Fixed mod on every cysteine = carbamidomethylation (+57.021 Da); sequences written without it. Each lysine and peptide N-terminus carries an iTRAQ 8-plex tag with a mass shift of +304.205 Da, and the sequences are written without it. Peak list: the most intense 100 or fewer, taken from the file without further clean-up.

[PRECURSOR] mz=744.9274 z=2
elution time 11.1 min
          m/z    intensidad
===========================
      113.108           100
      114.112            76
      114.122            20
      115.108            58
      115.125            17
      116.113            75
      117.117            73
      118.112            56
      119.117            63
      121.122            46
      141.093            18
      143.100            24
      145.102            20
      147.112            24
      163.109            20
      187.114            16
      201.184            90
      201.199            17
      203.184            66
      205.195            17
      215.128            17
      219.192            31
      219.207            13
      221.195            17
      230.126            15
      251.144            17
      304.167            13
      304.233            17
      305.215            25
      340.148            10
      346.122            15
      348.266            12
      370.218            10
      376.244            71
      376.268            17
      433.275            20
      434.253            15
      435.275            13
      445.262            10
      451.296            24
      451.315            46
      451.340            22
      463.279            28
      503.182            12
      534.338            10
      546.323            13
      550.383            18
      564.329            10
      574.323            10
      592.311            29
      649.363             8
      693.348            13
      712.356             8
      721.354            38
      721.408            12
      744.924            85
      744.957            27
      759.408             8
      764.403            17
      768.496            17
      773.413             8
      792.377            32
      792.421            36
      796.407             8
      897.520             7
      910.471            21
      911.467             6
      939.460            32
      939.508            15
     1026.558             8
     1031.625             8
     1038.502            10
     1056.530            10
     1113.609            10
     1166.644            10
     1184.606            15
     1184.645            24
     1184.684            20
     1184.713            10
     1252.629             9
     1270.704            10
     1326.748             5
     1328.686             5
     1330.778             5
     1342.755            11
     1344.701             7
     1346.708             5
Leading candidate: ASEEAFVK
Confidence in the match: 99%
Could also be: none
Modifications: only the fixed ones | Elemental formula: C53[13C]14H109N15[15N]2O20 | Protein: Clathrin light chain B (Cltb, P08082) | Position in protein: 174-181 | Protein's organism: Rattus norvegicus | Neutral mass: 1487.840 Da | Residues the ladder does not order: A5-F6
Peak labels:
113.108  tag reporter
114.112  tag reporter
114.122  tag reporter
115.108  tag reporter
116.113  tag reporter
117.117  tag reporter
118.112  tag reporter
119.117  tag reporter
121.122  tag reporter
346.122  int(SEE)
376.244  b1
435.275  a2
445.262  b2-H2O
451.315  y1
463.279  b2
550.383  y2
564.329  a3
574.323  b3-H2O
592.311  b3
721.354  b4
744.924  precursor^2
768.496  y4
897.520  y5
911.467  a6
939.460  b6
1026.558  y6
1113.609  y7

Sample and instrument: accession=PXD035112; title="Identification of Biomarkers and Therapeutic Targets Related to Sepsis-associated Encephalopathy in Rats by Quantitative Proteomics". The biological material was derived from Rattus norvegicus. Whole brains (3 pooled per tube) lysed in SDS buffer, reduced, alkylated, trypsin digested, iTRAQ 8-plex labelled, high-pH reversed-phase fractionated into 12 fractions, nano-LC C18 with data-dependent acquisition on a TripleTOF 5600. Conditions of this sample: strain: Sprague-Dawley; material: whole brain tissue; time: 24 h after surgery; mixed groups: cecal ligation and puncture sepsis and sham surgery. Proteolytic enzyme: trypsin. Instrument of acquisition: TripleTOF 5600.